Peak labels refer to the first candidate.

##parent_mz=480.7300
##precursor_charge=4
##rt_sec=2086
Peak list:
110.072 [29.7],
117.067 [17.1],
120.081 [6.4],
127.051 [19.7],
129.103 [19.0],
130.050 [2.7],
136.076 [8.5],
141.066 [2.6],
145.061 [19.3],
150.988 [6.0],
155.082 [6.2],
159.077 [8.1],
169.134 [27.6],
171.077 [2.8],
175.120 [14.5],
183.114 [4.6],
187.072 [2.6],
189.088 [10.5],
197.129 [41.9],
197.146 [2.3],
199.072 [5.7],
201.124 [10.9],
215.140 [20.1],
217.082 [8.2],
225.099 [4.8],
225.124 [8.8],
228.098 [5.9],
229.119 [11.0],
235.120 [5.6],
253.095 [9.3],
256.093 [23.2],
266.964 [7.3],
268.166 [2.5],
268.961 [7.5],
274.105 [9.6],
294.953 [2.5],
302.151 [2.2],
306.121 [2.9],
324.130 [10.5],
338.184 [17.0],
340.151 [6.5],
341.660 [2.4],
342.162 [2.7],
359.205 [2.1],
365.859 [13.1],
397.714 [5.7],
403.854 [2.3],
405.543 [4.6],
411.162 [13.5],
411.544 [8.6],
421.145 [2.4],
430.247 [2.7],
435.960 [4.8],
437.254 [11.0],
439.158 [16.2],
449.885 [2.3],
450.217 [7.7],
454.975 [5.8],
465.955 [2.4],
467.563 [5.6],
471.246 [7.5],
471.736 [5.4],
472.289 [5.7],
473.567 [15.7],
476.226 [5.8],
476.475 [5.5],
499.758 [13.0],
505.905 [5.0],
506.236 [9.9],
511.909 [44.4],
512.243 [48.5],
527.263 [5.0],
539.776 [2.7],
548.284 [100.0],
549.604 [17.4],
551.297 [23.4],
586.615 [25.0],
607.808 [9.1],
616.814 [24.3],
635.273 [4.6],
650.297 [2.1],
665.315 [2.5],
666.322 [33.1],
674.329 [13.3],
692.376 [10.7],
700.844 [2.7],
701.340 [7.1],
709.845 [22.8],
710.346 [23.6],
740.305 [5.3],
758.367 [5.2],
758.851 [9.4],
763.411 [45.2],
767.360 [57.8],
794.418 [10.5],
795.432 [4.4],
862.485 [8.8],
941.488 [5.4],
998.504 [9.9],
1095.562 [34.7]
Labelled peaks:
imm H 110.072
a2 117.067
imm F 120.081
b2-H2O 127.051
imm Y 136.076
b2 145.061
internal PG 155.082
internal DA-CO 159.077
y1 175.120
internal DA 187.072
internal SE-CO 189.088
internal SE-H2O 199.072
internal LD-CO 201.124
internal SE 217.082
internal DH-CO 225.099
internal LD 229.119
internal HP 235.120
internal DH 253.095
b3-H2O 256.093
b3 274.105
internal PGF 302.151
internal ADH 324.130
y2 338.184
y9 3+ 365.859
y6 2+ 397.714
y10 3+ 411.544
internal PGFK 430.247
y3 437.254
internal DADH 439.158
y11 3+ 449.885
y7 2+ 471.246
y12 3+ 473.567
parent-H2O 4+ 476.226
parent-NH3 4+ 476.475
y8 2+ 499.758
y13 3+ 511.909
y13 3+ isotope 512.243
y9-NH3 2+ 539.776
y9 2+ 548.284
y14 3+ 549.604
y4 551.297
y10-H2O 2+ 607.808
y10 2+ 616.814
y5 666.322
y11 2+ 674.329
y12-H2O 2+ 700.844
y12-NH3 2+ 701.340
y12 2+ 709.845
y12 2+ isotope 710.346
y13-NH3 2+ 758.851
y13 2+ 767.360
y6 794.418
y7 941.488
y8 998.504
y9 1095.562
Likeliest peptide: GSELDADHPGFKDNVYR, probability 0.99
Monoisotopic mass: 1918.8810 Da
Share of listed intensity explained: 70%
Bond coverage: 15 of 16
Neutral mass: 1918.891 Da
Order taken from the database: G1-S2
Further peaks fit a co-eluting peptide: PVAGYLSPR, 2+, precursor 480.27. Ions: b2 197.129, b3 268.166, y3 359.205, y4 472.289, y6 692.376, y7 763.411, y8 862.485

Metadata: Sampled organism(s): Homo sapiens. These are HCD spectra.